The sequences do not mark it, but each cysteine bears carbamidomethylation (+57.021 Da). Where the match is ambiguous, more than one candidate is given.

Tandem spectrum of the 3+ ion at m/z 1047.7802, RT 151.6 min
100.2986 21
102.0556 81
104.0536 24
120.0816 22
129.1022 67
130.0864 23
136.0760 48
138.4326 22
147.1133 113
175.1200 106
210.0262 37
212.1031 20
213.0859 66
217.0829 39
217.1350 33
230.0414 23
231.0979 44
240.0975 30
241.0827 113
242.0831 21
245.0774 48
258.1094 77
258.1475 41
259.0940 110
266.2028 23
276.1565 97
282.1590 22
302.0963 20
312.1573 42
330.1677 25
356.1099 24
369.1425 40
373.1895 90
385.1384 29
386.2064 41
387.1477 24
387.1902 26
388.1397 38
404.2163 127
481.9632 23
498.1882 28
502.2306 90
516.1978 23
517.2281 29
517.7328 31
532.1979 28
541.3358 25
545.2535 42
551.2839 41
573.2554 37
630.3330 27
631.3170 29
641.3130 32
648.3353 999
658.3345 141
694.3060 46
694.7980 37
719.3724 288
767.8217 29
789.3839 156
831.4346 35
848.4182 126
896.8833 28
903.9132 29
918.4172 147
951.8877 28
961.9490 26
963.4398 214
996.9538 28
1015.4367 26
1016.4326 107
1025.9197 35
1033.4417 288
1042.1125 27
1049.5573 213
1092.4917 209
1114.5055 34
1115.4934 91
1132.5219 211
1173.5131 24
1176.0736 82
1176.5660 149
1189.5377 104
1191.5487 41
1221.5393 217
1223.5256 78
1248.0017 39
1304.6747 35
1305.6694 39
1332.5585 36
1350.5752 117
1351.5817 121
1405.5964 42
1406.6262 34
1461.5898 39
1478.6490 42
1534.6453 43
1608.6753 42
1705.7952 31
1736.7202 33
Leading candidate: QREMLMEDVGSEEEQEEEDEAPFQEK
P(correct): 98%
Elemental formula: C128H197N33O55S2
Theoretical neutral mass: 3140.3074 Da
Explained intensity: 76%
From protein: Nuclear ubiquitous casein and cyclin-dependent kinase substrate 1 (NUCKS1, Q9H1E3)
Organism: Homo sapiens
Neutral mass: 3140.319 Da
Residues whose order the peaks leave open: Q1-M4, S11-E12
Explained peaks: 147.1133 -> y1 +K | 276.1565 -> y2 +E | 404.2163 -> y3 +Q | 551.2839 -> y4 +F | 648.3353 -> y5 +P | 719.3724 -> y6 +A | 848.4182 -> y7 +E | 963.4398 -> y8 +D | 1092.4917 -> y9 +E | 1221.5393 -> y10 +E | 1350.5752 -> y11 +E | 1478.6490 -> y12 +Q | 1736.7202 -> y14 +EE | 545.2535 -> b4 | 658.3345 -> b5 +L | 789.3839 -> b6 +M | 918.4172 -> b7 +E | 1033.4417 -> b8 +D | 517.2281 -> b8 2+ | 1132.5219 -> b9 +V | 1189.5377 -> b10 +G | 1405.5964 -> b12 +SE | 1534.6453 -> b13 +E | 767.8217 -> b13 2+ | 129.1022 -> y1-H2O | 130.0864 -> y1-NH3 | 258.1475 -> y2-H2O | 386.2064 -> y3-H2O | 387.1902 -> y3-NH3 | 630.3330 -> y5-H2O | 631.3170 -> y5-NH3 | 1332.5585 -> y11-H2O | 1461.5898 -> y12-NH3 | 641.3130 -> b5-NH3 | 1015.4367 -> b8-H2O | 1016.4326 -> b8-NH3 | 1114.5055 -> b9-H2O | 1115.4934 -> b9-NH3 | 694.3060 -> b12-H2O 2+ | 694.7980 -> b12-NH3 2+ | 951.8877 -> b16-H2O 2+ | 1042.1125 -> parent-NH3 3+ | 217.0829 -> internal SE | 231.0979 -> internal EE-CO | 240.0975 -> internal EQ-H2O | 241.0827 -> internal EE-H2O | 245.0774 -> internal ED | 258.1094 -> internal EQ | 259.0940 -> internal EE | 373.1895 -> internal PFQ | 388.1397 -> internal EEE | 502.2306 -> internal PFQE | 516.1978 -> internal EEEQ | 102.0556 -> Imm-E | 104.0536 -> Imm-M | 120.0816 -> Imm-F | 517.7328 -> b8 2+ iso1 | 1351.5817 -> y11 iso1

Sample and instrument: Sampled organism(s): Homo sapiens. The protein sample was treated with trypsin for digestion. Fragmentation type: HCD.